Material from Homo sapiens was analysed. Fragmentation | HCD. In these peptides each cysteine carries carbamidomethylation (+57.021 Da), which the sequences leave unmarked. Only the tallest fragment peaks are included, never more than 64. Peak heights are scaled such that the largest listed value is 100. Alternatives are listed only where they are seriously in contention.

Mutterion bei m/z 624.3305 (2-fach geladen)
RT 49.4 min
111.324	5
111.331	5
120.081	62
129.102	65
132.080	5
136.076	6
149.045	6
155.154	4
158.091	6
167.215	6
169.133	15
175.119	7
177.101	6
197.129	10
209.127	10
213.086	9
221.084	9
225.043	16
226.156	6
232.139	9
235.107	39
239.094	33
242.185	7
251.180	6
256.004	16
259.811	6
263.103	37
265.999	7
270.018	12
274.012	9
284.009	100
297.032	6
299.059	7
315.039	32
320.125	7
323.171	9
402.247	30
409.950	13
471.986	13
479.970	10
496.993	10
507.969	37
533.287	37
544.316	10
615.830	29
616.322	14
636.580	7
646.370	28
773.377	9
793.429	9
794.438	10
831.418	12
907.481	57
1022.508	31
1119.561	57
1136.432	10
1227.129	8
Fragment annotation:
- y1, 175.119
- y2, 232.139
- y4, 402.247
- y5, 533.287
- y6, 646.370
- y8, 907.481
- y9, 1022.508
- y10, 1119.561
- b2, 226.156
- y1-NH3, 158.091
- b2-NH3, 209.127
- b3-H2O, 323.171
- Imm-F, 120.081
Best hit: KPDNFLMGIGR
Probability correct: 0.99
Mods: none
Formula: C55H90N16O15S
Mass error: -2.2 ppm
Matched intensity: 34%
From protein: Casein kinase I isoform alpha (CSNK1A1, P48729)
Neutral mass: 1246.646 Da
Residues the ladder does not order: N4-F5, G8-I9